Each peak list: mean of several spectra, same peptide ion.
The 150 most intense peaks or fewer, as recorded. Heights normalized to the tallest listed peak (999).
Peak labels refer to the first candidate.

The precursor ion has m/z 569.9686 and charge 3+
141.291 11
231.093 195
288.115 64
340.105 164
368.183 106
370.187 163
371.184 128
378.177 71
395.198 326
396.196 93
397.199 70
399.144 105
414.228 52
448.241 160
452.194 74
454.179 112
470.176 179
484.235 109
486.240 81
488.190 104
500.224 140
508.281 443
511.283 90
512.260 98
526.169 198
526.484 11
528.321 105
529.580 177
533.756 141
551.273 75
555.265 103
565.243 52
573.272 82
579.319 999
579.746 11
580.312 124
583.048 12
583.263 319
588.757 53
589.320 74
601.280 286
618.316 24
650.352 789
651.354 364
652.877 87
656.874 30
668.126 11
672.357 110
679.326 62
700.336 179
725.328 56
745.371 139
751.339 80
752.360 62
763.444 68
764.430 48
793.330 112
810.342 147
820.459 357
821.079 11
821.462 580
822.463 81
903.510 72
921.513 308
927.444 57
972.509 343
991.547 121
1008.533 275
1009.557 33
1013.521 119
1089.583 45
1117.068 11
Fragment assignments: b2 at 231.093, int. TAD at 288.115, int. ADAL at 371.184, y3-NH3 at 378.177, y3 at 395.198, y3 M+1 at 396.196, b4-H2O at 399.144, b5-H2O at 470.176, b5 at 488.190, y4 at 508.281, a6 at 573.272, y5 at 579.319, b6-H2O at 583.263, b6 at 601.280, y6 at 650.352, y6 M+1 at 651.354, a7 at 672.357, b7 at 700.336, y7 at 763.444, y8 at 820.459, y9-H2O at 903.510, y9 at 921.513, b10-H2O at 927.444, y10 at 1008.533, y11-H2O at 1089.583
Peptide candidates:
1) ETADALVSTGLAALGYR	99%
PTMs: none; Order not fixed by the main ion series: E1-T2, A3-A5, G15-R17

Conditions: Derived from Zea mays. Fragmentation was carried out by CID.